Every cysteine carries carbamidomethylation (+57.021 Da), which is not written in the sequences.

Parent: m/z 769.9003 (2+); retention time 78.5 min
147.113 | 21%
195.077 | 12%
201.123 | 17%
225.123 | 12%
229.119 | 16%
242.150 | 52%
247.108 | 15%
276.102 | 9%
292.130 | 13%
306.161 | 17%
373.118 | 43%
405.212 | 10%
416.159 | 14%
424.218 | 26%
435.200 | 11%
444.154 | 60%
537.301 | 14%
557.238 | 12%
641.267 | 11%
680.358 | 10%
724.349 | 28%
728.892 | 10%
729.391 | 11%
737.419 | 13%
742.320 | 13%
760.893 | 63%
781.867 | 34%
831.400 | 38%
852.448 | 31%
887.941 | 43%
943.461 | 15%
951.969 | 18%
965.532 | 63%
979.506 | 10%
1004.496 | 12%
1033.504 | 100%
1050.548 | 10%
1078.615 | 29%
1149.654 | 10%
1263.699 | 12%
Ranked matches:
1. QM[Oxidation]NAIIDTVINYK | 0.99
PTMs: oxidation on M2; Error: +3.3 ppm; Bond coverage: 9 of 12; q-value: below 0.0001; Protein's organism: Bos taurus; Precursor neutral mass: 1537.786 Da
Ions assigned: 147.113 y1, 201.123 int TV, 229.119 int ID, 276.102 b2, 373.118 b3-NH3, 424.218 y3, 444.154 b4-NH3, 537.301 y4, 557.238 b5-NH3, 737.419 y6, 760.893 precursor-H2O++, 852.448 y7, 965.532 y8, 1078.615 y9, 1149.654 y10, 1263.699 y11

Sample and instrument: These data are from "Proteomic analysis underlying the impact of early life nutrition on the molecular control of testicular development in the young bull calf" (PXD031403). Taxonomy: Bos taurus. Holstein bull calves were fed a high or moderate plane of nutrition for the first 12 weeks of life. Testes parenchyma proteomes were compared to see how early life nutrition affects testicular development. Recorded for this sample: material: testes parenchyma. Protease for the digest: trypsin. Mass spectrometer: Q Exactive. Fragmentation method: HCD.